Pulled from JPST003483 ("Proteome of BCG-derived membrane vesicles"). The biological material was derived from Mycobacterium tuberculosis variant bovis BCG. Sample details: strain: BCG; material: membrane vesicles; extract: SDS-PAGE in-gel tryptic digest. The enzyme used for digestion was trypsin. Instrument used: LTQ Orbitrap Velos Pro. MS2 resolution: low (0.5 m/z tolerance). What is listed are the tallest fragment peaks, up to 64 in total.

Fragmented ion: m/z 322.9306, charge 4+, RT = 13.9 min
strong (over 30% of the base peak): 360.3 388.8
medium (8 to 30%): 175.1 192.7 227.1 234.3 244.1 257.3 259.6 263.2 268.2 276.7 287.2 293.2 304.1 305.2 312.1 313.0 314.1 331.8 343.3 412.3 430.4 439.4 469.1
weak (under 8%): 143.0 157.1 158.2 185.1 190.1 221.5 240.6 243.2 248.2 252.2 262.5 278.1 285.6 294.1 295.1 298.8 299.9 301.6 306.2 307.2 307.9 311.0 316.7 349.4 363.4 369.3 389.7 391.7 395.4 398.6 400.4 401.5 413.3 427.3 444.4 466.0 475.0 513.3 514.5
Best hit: SRPATGGHRPPR (very strong, 99%)
Theoretical neutral mass: 1287.6908 Da
Explained intensity: 42%
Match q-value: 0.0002
Taxon: Mycobacterium tuberculosis
Measured neutral mass: 1287.693 Da
Ions assigned:
mz,ion
175.1,y1+
227.1,b2-NH3+
244.1,b2+
257.3,b5++
314.1,b7++
331.8,y5++
360.3,y6++
369.3,y3+
388.8,y7++
412.3,b4+
413.3,b4+ isotope
439.4,y8++
513.3,b5+